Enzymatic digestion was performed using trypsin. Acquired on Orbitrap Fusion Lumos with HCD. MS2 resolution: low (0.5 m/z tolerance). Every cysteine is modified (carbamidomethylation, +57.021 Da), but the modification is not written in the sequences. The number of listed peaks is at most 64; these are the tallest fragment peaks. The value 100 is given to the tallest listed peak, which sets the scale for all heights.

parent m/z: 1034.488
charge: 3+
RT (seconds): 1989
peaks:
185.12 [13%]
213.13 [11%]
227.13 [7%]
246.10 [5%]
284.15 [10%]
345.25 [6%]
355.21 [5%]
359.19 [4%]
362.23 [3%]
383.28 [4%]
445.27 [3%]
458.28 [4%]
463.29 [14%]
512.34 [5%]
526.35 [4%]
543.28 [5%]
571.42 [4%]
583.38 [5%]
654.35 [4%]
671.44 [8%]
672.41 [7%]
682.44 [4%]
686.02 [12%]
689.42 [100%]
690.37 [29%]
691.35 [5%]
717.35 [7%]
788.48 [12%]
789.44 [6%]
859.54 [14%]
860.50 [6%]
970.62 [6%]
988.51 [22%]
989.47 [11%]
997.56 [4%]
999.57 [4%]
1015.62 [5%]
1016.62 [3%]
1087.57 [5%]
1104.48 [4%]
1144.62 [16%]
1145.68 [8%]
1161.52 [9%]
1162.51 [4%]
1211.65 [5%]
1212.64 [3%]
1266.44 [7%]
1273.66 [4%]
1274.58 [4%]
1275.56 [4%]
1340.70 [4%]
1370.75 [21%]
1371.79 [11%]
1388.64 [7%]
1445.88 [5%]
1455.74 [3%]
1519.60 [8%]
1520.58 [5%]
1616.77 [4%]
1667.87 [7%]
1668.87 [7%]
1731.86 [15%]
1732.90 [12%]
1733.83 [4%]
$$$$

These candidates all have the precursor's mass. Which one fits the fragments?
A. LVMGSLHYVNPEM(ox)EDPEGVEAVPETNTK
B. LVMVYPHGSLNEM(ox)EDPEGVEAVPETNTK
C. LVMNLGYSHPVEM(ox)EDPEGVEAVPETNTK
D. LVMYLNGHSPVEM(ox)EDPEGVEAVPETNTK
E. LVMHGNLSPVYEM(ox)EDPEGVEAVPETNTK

The answer is C, LVMNLGYSHPVEM(ox)EDPEGVEAVPETNTK. Ion matches (b and y): 17 for A, 17 for B, 21 for C, 18 for D and 18 for E.

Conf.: almost certain, 99%
Matched peaks: 362.23 y3 +NTK, 463.29 y4 +T, 689.42 y6 +PE, 788.48 y7 +V, 859.54 y8 +A, 988.51 y9 +E, 1087.57 y10 +V, 1144.62 y11 +G, 1273.66 y12 +E, 1370.75 y13 +P, 686.02 y13^2, 213.13 b2 +LV, 458.28 b4 +MN, 571.42 b5 +L, 1015.62 b9, 1211.65 b11 +PV, 1340.70 b12 +E, 1616.77 b14 +M(ox)E, 1731.86 b15 +D, 445.27 y4-H2O, 997.56 b9-H2O, 185.12 a2, 690.37 y6 isotope, 789.44 y7 isotope, 989.47 y9 isotope, 1016.62 b9 isotope, 1145.68 y11 isotope, 1212.64 b11 isotope, 1371.79 y13 isotope, 1732.90 b15 isotope